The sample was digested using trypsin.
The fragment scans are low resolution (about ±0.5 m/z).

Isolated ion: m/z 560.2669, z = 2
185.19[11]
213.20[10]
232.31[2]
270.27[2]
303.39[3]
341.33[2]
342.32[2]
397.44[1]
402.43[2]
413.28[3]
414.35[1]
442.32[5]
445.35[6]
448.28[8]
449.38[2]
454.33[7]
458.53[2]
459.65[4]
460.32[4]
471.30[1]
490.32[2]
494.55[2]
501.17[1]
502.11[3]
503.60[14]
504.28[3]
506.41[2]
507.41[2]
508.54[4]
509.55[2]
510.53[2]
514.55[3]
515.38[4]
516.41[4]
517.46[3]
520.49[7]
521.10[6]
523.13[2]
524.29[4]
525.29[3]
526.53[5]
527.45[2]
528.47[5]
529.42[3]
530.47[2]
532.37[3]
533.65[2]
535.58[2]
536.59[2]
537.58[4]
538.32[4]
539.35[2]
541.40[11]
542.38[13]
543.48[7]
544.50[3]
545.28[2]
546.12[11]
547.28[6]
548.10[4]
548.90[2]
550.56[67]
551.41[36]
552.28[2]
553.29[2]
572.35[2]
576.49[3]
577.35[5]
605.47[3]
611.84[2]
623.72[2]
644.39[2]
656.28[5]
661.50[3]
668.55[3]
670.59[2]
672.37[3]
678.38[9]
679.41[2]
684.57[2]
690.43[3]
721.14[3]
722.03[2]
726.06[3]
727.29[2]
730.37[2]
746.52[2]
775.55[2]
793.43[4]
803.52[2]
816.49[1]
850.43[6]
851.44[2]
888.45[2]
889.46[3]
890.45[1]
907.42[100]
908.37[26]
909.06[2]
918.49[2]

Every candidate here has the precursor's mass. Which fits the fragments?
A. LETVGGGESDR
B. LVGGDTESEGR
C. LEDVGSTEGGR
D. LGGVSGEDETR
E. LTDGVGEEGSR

LVGGDTESEGR (B). The b and y ion matches total 2 for A, 16 for B, 5 for C, 6 for D and 5 for E.

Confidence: 99%
Ion assignments:
y2 +GR 232.31
y4 +SE 448.28
y5 +E 577.35
y6 +T 678.38
y7 +D 793.43
y8 +G 850.43
y9 +G 907.42
y10^2+ +V 503.60
b2 +LV 213.20
b5 +GGD 442.32
b7 +TE 672.37
y9-18 889.46
a2 185.19
a6 515.38
y4 iso1 449.38
y6 iso1 679.41
y8 iso1 851.44
y9 iso1 908.37